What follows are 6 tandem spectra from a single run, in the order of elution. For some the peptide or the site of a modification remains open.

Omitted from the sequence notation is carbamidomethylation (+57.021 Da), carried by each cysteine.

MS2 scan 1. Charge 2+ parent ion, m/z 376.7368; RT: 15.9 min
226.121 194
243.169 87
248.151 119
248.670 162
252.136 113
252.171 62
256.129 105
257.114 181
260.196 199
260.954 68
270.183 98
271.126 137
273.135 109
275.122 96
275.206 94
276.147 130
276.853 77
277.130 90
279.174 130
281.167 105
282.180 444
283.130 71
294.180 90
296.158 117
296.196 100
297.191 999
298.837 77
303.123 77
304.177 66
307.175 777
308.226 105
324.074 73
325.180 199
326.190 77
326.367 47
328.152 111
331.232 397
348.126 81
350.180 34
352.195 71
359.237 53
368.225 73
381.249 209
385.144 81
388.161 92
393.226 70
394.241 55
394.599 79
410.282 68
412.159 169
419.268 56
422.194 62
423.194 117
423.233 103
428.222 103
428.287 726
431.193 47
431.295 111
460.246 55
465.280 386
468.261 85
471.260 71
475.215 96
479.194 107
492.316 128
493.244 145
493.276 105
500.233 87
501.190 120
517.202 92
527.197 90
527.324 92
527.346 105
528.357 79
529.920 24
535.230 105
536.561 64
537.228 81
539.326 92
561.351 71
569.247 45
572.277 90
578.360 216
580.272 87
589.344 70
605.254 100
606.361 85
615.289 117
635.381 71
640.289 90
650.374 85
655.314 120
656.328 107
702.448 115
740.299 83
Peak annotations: -
Interpretation: no confident match
Neutral mass: 751.459 Da

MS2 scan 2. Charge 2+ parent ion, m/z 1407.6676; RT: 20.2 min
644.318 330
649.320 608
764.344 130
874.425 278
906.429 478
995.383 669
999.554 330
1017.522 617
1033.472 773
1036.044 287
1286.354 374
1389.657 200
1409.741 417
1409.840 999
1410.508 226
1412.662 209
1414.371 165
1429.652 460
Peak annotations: -
Interpretation: no confident match
Neutral mass: 2813.321 Da

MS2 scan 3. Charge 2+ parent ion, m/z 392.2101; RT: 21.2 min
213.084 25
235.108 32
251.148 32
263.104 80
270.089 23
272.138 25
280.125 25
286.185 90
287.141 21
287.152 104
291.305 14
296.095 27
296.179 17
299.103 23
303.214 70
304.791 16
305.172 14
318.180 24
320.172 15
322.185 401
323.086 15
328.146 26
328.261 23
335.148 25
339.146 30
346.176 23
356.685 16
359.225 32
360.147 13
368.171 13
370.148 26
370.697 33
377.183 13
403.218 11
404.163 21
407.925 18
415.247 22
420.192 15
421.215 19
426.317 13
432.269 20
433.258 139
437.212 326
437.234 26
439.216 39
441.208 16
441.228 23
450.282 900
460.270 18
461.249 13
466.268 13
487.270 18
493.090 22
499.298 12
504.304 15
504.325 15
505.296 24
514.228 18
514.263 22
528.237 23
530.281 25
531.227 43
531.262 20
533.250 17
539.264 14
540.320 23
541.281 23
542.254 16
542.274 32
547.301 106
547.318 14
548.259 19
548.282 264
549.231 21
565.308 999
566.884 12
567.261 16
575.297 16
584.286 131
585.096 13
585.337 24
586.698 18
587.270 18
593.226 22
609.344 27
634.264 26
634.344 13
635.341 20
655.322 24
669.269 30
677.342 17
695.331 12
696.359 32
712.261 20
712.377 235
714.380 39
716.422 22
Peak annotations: -
Interpretation: no reliable match
Neutral mass: 782.406 Da

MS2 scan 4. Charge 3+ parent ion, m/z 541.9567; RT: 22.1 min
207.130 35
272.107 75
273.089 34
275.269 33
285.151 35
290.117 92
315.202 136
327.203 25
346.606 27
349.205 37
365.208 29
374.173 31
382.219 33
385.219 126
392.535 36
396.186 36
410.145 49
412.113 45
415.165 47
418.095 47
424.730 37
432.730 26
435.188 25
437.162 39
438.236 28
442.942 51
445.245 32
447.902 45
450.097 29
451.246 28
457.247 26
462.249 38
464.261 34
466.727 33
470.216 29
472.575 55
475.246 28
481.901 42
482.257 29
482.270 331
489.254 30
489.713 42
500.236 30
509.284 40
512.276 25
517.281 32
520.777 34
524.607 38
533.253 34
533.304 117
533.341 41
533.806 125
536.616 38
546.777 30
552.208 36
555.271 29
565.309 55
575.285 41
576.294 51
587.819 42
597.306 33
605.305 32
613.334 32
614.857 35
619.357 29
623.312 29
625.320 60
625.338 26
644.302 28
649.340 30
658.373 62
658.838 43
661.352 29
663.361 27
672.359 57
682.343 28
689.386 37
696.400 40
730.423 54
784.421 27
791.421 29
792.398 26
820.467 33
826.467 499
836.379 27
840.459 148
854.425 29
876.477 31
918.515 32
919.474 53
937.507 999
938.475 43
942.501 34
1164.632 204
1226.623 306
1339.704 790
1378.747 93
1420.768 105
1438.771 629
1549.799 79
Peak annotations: -
Interpretation: unknown
Neutral mass: 1622.848 Da

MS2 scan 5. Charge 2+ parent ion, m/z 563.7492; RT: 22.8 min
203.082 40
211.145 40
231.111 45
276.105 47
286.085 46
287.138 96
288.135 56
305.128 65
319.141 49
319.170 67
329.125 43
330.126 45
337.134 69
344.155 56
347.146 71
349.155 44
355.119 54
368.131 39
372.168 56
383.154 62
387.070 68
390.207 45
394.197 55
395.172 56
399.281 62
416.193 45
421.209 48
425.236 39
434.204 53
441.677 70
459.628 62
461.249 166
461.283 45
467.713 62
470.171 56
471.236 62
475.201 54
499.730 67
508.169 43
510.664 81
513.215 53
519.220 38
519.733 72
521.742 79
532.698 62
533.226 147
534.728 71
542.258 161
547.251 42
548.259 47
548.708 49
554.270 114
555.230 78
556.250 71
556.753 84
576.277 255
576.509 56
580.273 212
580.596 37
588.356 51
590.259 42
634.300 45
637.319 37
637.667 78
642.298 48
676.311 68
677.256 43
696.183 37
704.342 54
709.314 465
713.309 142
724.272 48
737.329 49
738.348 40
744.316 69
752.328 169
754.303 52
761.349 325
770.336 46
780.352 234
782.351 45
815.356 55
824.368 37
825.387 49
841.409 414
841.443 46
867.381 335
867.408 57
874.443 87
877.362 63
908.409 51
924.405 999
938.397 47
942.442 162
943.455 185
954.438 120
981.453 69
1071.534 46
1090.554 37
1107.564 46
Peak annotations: -
Interpretation: unassigned
Neutral mass: 1125.484 Da

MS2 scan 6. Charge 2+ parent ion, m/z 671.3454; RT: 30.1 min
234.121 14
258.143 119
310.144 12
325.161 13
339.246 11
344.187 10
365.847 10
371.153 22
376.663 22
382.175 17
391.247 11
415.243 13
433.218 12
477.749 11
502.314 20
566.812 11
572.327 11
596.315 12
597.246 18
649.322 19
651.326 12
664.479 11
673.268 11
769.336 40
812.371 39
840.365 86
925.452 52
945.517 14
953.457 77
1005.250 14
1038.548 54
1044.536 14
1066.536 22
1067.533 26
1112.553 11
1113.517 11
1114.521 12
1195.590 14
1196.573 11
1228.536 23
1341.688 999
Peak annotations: -
Interpretation: no reliable match
Neutral mass: 1340.676 Da

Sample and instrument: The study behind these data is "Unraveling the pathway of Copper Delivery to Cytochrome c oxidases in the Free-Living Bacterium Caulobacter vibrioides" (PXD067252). Origin (species): Caulobacter vibrioides NA1000. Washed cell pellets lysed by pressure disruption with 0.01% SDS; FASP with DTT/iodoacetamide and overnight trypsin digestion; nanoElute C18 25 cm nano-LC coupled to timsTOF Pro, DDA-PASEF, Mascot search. The sample: strain: NA1000; material: whole cells. Proteolysis: trypsin. Instrument of acquisition: timsTOF Pro.